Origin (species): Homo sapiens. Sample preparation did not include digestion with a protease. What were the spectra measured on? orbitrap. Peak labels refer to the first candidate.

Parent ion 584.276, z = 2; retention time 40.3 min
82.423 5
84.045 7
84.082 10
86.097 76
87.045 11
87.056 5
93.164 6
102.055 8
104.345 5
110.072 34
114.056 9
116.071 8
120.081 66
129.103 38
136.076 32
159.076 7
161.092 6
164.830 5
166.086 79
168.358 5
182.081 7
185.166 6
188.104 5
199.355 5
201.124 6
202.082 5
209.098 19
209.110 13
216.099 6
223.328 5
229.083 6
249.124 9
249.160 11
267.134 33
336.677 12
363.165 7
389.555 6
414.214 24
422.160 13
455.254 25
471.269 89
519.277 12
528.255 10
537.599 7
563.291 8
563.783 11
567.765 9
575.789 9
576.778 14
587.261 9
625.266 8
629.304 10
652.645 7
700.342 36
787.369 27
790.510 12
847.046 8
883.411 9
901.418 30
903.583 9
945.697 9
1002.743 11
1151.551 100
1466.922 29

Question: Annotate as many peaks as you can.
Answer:
166.086  y(1) +F
267.134  y(2) +T
414.214  b(3) +IYH
528.255  b(4) +N
629.304  b(5) +T
700.342  b(6) +A
787.369  b(7) +S
901.418  b(8) +N
249.124  y(2)-H2O
363.165  y(3)-H2O
883.411  b(8)-H2O
249.160  a(2)
159.076  internal-AS
188.104  internal-NT-CO
202.082  internal-SN
216.099  internal-NT
86.097  imm L/I
87.056  imm N
110.072  imm H
120.081  imm F
136.076  imm Y

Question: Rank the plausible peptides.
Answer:
- IYHNTASNTF	0.99

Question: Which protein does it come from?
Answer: Ena/VASP-like protein (EVL, Q9UI08), residues 38 to 47.